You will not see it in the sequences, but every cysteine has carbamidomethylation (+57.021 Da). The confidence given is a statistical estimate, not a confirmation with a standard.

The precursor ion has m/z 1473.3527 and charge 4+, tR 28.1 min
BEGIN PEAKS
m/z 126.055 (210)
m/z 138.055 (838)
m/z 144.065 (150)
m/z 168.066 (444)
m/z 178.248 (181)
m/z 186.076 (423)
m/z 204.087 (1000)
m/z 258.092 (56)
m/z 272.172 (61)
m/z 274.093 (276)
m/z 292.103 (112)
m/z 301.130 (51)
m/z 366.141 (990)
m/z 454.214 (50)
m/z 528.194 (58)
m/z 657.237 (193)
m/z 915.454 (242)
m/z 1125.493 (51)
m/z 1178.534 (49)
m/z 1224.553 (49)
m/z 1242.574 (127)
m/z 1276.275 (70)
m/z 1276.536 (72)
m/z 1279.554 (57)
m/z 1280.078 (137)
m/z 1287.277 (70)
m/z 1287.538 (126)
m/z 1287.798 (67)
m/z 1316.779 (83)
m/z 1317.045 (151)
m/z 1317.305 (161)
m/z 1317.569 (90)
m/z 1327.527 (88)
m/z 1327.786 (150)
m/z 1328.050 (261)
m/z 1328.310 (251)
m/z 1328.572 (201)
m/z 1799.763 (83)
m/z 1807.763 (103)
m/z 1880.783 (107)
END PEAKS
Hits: none found

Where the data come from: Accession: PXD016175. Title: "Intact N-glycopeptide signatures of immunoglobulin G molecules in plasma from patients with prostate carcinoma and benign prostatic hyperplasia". Species of origin: Homo sapiens. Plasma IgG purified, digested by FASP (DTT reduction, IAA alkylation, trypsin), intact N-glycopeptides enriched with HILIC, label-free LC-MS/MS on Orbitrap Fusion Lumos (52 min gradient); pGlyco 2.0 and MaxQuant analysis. Recorded for this sample: material: blood plasma, purified IgG; clinical group: prostate carcinoma; extract: HILIC N-glycopeptide enrichment. The sample was digested using trypsin. Acquisition details: instrument Orbitrap Fusion Lumos, fragmentation HCD.